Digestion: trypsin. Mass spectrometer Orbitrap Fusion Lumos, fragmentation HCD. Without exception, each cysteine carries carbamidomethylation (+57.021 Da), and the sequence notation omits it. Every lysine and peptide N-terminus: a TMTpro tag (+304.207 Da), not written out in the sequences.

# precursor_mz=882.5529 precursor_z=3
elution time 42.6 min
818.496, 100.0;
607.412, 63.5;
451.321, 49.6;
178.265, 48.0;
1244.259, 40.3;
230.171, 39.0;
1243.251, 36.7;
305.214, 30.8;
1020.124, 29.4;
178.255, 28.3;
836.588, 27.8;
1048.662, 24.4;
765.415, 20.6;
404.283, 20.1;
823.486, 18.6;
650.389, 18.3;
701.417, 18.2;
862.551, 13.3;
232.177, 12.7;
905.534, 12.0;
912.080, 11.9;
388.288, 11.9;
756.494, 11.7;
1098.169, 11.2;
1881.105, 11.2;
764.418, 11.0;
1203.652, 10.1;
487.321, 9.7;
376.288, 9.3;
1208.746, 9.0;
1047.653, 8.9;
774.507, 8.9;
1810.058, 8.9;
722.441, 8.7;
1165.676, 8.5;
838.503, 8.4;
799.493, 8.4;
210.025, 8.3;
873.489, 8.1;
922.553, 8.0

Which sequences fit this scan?
* VKPDKSGVVTDGVK (99%)

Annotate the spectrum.
451.321: y1; 607.412: y3; 722.441: y4; 823.486: y5; 922.553: y6; 1165.676: y9; 799.493: y10^2; 1810.058: y12; 905.534: y12^2; 404.283: b1; 836.588: b2; 1048.662: b4; 862.551: b8^2; 912.080: b9^2; 1020.124: b11^2; 1098.169: b13^2; 376.288: a1; 305.214: intact tag

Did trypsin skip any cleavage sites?
1, namely after K5.

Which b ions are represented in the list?
b1, b2, b4, b8, b9, b11 and b13.

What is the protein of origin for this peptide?
Electron transfer flavoprotein subunit beta (Etfb, Q9DCW4), residues 22 to 35 (not unique: other genes encoding it, 1).

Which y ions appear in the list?
y1, y3, y4, y5, y6, y9, y10 and y12.